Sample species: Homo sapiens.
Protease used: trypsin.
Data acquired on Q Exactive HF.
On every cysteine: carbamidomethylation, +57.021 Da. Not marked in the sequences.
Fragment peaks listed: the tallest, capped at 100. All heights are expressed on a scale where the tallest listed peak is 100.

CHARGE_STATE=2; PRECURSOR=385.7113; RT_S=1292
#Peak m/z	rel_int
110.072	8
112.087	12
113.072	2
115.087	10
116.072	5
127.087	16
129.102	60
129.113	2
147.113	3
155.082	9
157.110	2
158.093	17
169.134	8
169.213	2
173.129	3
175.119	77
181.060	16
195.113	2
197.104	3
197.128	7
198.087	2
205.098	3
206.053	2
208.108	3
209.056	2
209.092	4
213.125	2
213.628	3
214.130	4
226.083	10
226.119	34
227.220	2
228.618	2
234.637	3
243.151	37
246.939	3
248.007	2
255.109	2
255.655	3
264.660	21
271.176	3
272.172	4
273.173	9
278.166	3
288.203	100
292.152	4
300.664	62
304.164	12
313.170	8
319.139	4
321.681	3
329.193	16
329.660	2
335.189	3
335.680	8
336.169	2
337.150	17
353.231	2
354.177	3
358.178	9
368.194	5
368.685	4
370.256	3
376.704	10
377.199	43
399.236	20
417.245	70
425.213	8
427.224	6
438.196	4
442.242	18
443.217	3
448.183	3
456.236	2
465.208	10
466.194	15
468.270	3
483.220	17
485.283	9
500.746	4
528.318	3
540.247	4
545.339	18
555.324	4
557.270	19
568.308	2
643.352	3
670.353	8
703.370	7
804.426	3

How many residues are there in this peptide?
Peptide length = 8 residues.

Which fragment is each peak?
112.087 is R-NH3 immonium; 127.087 is int GP-CO; 129.113 is R immonium; 155.082 is int GP; 157.110 is y1-H2O; 158.093 is y1-NH3; 175.119 is y1; 208.108 is b3-H2O; 226.119 is b3; 271.176 is y2-NH3; 288.203 is y2; 313.170 is y6-NH3^2; 321.681 is y6^2; 336.169 is b5-H2O; 354.177 is b5; 376.704 is precursor-H2O^2; 377.199 is precursor-NH3^2; 399.236 is y3-H2O; 417.245 is y3; 465.208 is b6-H2O; 483.220 is b6

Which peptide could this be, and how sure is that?
AGPAGELR (very likely, 95%)

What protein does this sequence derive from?
Putative beta-lactamase-like 1 (LACTBL1, A8MY62), residues 400 to 407.